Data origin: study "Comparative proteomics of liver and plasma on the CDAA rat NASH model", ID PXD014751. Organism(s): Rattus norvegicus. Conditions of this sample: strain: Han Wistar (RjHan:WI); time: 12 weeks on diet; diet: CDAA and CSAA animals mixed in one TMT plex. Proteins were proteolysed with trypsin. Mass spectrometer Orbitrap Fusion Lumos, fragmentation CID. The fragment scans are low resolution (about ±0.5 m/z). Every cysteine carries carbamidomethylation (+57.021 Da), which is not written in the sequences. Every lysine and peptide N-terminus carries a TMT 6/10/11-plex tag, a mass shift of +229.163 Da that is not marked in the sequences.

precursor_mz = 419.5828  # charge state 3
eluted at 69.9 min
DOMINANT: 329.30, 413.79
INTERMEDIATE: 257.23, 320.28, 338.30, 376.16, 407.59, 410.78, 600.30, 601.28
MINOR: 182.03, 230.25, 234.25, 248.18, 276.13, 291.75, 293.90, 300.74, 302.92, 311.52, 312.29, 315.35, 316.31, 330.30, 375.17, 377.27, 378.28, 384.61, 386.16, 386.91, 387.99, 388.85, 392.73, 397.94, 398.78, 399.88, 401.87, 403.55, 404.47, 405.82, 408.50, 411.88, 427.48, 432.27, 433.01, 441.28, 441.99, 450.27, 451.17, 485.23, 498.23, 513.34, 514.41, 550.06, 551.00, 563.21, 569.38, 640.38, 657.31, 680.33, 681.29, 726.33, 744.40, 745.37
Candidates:
1) ALADGSHK - probable
Modified residues: only the fixed ones
Mass error: -2.0 ppm
Explained intensity: 54%
Bonds covered: 3 of 7
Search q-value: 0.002
From protein: 2',5'-phosphodiesterase 12 (Pde12, Q6AXQ5)
Protein positions: 53-60
Residues the ladder does not order: A1-A3, D4-S6
Fragment matches: 257.23 [y2++]; 320.28 [b5-H2O++ or y4-H2O++]; 329.30 [y4++ or b5++]; 376.16 [y1+]; 377.27 [y1+ isotope]; 413.79 [p-H2O+++]; 485.23 [b3+]; 513.34 [y2+]; 514.41 [y2+ isotope]; 600.30 [y3+ or b4+]; 744.40 [b6+]; 745.37 [b6+ isotope]